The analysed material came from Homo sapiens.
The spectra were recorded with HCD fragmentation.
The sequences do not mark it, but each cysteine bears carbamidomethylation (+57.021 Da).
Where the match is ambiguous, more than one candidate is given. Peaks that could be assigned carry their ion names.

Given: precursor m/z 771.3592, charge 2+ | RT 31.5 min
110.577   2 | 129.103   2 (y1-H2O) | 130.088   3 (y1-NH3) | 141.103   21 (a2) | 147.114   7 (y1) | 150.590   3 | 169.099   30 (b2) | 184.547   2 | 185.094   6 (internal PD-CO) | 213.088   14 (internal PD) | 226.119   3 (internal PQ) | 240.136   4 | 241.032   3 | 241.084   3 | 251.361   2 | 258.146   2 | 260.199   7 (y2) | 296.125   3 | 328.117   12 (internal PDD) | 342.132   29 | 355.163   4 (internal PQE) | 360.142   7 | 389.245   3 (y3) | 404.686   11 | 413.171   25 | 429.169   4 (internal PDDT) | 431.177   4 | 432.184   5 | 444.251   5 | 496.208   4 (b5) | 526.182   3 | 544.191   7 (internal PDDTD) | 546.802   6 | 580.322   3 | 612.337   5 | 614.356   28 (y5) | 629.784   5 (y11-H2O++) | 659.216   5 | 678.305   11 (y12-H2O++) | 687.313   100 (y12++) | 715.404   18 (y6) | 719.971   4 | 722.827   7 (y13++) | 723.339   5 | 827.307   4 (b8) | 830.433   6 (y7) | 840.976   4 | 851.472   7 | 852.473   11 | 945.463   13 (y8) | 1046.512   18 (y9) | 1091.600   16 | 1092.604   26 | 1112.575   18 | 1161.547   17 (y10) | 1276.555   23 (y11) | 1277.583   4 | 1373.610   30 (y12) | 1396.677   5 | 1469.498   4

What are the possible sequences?
PAPDDTDDTPQELK
How sure: 0.99

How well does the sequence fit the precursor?
The deviation from the calculated m/z of 771.3519 is +9.4 ppm.

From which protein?
Interactor protein for cytohesin exchange factors 1 (IPCEF1, Q8WWN9), residues 412 to 425 (shared; other genes: 1).